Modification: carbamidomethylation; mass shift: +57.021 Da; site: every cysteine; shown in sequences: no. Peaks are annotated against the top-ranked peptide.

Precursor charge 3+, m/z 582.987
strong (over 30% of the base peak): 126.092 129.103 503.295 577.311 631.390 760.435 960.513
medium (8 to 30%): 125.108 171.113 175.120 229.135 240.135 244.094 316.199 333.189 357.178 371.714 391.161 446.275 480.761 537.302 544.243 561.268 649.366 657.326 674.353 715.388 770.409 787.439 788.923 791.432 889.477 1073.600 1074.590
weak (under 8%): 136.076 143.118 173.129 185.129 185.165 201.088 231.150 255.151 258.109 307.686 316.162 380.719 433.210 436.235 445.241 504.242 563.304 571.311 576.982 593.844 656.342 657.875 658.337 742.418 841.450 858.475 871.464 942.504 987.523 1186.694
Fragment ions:
y1 175.120
y3 333.189
y4 446.275
y5 503.295
y6 631.390
y6^2+ 316.199
y7 760.435
y7^2+ 380.719
y8 889.477
y8^2+ 445.241
y9 960.513
y9^2+ 480.761
y10 1073.600
y10^2+ 537.302
y11 1186.694
y11^2+ 593.844
y12^2+ 657.875
y13^2+ 715.388
y14^2+ 788.923
b1 171.113
b3 433.210
b4 561.268
b5 674.353
b6 787.439
b7 858.475
b8 987.523
y3-17 316.162
y6-17^2+ 307.686
y7-18 742.418
y7-18^2+ 371.714
y8-18 871.464
y8-18^2+ 436.235
y9-18 942.504
y12-17^2+ 649.366
b4-17 544.243
b5-18 656.342
b5-17 657.326
b6-17 770.409
b7-17 841.450
a1 143.118
p-18^3+ 576.982
p-17^3+ 577.311
internal-LA 185.129
internal-AE 201.088
internal-DQ 244.094
internal-DQL 357.178
internal-FDQ 391.161
Peptide candidates: {"[Acetyl]-KFDQLLAEEKGISAR": "90%"}
PTMs: acetylation on the N-terminus
Share of listed intensity explained: 77%
Protein: Myosin-10 (Myh10, Q61879)
Species: Mus musculus
Residues the ladder does not order: S13-A14

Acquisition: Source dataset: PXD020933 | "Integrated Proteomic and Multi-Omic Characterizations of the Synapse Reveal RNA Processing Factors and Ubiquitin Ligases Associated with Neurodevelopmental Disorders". The study's record names Homo sapiens and Mus musculus. Recorded for this sample: material: cortex; genotype: wild type; treatment: immunoprecipitation with anti-CUL3; time: adult; extract: immunoprecipitate. Digestion of the proteins employed trypsin. MS instrument: Q Exactive | fragmentation: HCD.